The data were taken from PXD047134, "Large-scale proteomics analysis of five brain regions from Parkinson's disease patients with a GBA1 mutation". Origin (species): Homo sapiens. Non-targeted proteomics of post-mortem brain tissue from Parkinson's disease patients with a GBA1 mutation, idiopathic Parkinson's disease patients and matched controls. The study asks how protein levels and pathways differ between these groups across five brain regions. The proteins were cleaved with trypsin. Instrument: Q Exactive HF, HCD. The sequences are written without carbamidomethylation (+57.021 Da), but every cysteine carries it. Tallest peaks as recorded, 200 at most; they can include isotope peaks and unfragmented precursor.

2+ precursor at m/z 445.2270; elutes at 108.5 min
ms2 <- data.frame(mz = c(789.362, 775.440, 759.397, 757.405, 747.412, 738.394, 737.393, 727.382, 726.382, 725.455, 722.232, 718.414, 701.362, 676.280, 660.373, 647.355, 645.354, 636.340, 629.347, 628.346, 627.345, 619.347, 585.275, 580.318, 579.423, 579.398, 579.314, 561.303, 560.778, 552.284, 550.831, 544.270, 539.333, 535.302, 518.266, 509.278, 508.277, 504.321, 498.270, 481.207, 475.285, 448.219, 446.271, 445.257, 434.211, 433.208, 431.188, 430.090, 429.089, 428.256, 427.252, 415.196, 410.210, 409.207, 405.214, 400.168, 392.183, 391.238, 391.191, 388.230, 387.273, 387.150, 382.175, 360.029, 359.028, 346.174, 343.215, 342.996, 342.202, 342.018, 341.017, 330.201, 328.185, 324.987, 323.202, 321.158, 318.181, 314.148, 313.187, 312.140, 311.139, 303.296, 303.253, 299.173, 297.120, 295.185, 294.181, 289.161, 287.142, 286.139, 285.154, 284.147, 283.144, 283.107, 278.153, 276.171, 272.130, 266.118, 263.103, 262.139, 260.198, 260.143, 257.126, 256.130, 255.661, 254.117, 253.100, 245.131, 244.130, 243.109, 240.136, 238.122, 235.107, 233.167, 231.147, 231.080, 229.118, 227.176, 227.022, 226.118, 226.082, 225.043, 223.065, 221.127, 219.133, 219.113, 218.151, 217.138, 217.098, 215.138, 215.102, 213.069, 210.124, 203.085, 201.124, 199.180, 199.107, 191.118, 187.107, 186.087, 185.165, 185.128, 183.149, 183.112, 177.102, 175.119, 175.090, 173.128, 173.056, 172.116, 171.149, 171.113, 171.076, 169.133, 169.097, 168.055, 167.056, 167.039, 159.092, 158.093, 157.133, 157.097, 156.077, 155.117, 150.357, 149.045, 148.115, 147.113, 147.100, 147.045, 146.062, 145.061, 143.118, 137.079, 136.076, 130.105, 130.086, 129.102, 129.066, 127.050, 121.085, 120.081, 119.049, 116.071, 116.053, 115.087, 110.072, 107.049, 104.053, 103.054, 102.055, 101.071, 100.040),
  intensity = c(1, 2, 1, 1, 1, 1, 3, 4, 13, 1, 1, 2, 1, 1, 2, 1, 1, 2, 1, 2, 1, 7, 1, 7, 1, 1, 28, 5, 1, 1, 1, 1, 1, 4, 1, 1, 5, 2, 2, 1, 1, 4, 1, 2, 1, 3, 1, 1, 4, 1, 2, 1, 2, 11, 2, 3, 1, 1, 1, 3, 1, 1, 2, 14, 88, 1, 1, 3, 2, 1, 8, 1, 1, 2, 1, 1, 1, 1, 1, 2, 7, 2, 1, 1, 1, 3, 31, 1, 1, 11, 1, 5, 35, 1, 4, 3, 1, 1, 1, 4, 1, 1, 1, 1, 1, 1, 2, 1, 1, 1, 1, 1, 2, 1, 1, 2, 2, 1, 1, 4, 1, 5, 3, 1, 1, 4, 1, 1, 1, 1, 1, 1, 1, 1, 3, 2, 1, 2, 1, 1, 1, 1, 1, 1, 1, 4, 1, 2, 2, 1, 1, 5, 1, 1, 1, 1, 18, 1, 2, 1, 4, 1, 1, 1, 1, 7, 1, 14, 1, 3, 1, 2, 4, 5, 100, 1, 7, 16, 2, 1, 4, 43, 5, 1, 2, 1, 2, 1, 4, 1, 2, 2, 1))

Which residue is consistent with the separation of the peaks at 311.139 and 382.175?
The interval measures 71.036 and matches alanine (A), residue mass 71.037.

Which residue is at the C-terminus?
Lysine, written K.

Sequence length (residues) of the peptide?
7 residues in total.

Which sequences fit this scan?
  YFAVDFK [99%]

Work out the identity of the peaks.
120.08 immonium F; 121.09 immonium F isotope; 129.10 y1-H2O; 130.09 y1-NH3; 130.11 y1-H2O isotope; 136.08 immonium Y; 137.08 immonium Y isotope; 143.12 internal AV-CO; 147.11 y1; 148.12 y1 isotope; 171.11 internal AV; 172.12 internal AV isotope; 187.11 internal VD-CO; 191.12 internal FA-CO; 215.10 internal VD; 219.11 internal FA; 235.11 internal DF-CO; 263.10 internal DF; 276.17 y2-H2O; 283.14 a2; 284.15 a2 isotope; 286.14 internal AVD; 287.14 internal AVD isotope; 294.18 y2; 295.19 y2 isotope; 311.14 b2; 312.14 b2 isotope; 318.18 internal FAV; 382.18 b3; 392.18 y3-NH3; 409.21 y3; 410.21 y3 isotope; 433.21 internal FAVD; 434.21 internal FAVD isotope; 508.28 y4; 509.28 y4 isotope; 561.30 y5-H2O; 579.31 y5; 580.32 y5 isotope; 726.38 y6; 727.38 y6 isotope